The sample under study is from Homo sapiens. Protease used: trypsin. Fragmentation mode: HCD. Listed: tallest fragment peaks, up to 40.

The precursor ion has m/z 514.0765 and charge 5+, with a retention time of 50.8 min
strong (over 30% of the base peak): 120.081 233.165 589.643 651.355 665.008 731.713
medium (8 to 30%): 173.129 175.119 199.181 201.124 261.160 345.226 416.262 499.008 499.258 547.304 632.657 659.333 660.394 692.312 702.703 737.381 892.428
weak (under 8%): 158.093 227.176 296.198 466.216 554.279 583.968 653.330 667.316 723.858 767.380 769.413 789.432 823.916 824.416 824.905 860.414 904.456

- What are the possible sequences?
  FLLSLPEHRGDAAVRDELMAAVR - 0.99

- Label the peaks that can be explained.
  m/z 175.119: y1
m/z 345.226: y3
m/z 416.262: y4
m/z 547.304: y5
m/z 660.394: y6
m/z 789.432: y7
m/z 904.456: y8
m/z 651.355: y12^2
m/z 737.381: y14^2
m/z 589.643: y16^3
m/z 632.657: y17^3
m/z 665.008: y18^3
m/z 702.703: y19^3
m/z 731.713: y20^3
m/z 769.413: y21^3
m/z 261.160: b2
m/z 158.093: y1-NH3
m/z 233.165: a2
m/z 173.129: internal LS-CO
m/z 199.181: internal LL-CO
m/z 201.124: internal LS
m/z 227.176: internal LL
m/z 466.216: internal HRGD
m/z 692.312: internal PEHRGD
m/z 120.081: immonium F

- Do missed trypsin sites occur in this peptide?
  2: after R9 and R15.

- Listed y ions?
  y1, y3, y4, y5, y6, y7, y8, y12, y14, y16, y17, y18, y19, y20 and y21.

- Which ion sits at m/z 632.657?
  The ion observed at m/z 632.657 is y17^3. It represents the last 17 residues (EHRGDAAVRDELMAAVR), charge 3+.

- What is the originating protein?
  26S proteasome non-ATPase regulatory subunit 6 (PSMD6, Q15008), residues 24 to 46.